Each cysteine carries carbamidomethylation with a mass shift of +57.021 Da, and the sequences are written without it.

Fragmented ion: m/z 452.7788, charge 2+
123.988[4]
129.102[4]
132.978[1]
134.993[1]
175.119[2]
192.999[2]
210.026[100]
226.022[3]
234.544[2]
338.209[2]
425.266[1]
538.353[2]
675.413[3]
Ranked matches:
  TKHLHLR (confidence 0.90)
Chemical formula: C40H69N15O9
Monoisotopic mass: 903.5403 Da
Mass error: +3.1 ppm
Matched intensity: 8%
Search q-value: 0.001
Source protein: Leukotriene A-4 hydrolase (LTA4H, P09960)
Location: 19-25
Precursor neutral mass: 903.543 Da
Matched peaks:
123.988[4] none
129.102[4] none
132.978[1] none
134.993[1] none
175.119[2] y1
192.999[2] none
210.026[100] none
226.022[3] none
234.544[2] none
338.209[2] y5²⁺
425.266[1] y3
538.353[2] y4
675.413[3] y5

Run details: The analysed material came from Homo sapiens. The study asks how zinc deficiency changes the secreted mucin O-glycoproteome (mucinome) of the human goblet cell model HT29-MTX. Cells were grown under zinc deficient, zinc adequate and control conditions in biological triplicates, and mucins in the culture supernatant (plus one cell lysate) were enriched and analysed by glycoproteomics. Proteins were proteolysed with trypsin. Mass spectrometer Orbitrap Eclipse, fragmentation HCD.